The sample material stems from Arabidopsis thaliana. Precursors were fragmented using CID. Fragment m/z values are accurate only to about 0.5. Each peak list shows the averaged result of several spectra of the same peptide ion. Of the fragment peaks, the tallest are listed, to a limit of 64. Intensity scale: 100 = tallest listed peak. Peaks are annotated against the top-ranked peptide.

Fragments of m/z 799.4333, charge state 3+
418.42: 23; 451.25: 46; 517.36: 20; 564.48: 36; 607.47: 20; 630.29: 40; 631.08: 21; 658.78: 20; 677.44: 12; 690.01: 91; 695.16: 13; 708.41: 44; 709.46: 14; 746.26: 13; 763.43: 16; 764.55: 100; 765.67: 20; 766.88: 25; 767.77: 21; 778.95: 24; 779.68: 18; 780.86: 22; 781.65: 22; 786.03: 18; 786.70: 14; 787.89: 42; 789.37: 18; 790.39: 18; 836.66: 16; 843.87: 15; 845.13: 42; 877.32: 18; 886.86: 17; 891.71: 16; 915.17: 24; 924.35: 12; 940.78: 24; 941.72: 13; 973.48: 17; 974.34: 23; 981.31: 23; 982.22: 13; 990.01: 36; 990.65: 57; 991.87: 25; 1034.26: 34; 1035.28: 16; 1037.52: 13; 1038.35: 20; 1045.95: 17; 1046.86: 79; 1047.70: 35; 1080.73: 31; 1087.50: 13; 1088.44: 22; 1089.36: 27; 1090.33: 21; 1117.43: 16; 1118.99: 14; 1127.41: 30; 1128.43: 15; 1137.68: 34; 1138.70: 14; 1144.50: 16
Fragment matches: 451.25 = y1 +K(itraq8), 607.47 = y3 +GV, 708.41 = y4 +T, 779.68 = y5 +A, 836.66 = y6 +G, 1080.73 = y8 +PF, 1137.68 = y9 +G, 940.78 = y16++, 990.01 = y17++ +V, 418.42 = b1 +(itraq8)-I, 517.36 = b2 +V, 1144.50 = b8, 630.29 = b9++ +D, 658.78 = b10++ +G, 780.86 = b12++ +PF, 845.13 = b14++ +GA, 924.35 = b16++ +TG, 973.48 = b17++ +V, 709.46 = y4 isotope, 1138.70 = y9 isotope
ID: (itraq8)-IVVSSC(cam)GHDGPFGATGVK(itraq8)
Match confidence: 0.99
Modifications: an iTRAQ 8-plex tag on the N-terminus, carbamidomethylation on C6 and an iTRAQ 8-plex tag on K18 | Calculated mass: 2395.2779 Da | Share of listed intensity explained: 31% | Backbone bonds with an ion: 11 of 17 | Source protein: Thiamine thiazole synthase, chloroplastic (THI1, Q38814) | Residues: 226-243 | Protein's organism: Arabidopsis thaliana | Stretches of unproven order: V3-H8, P11-F12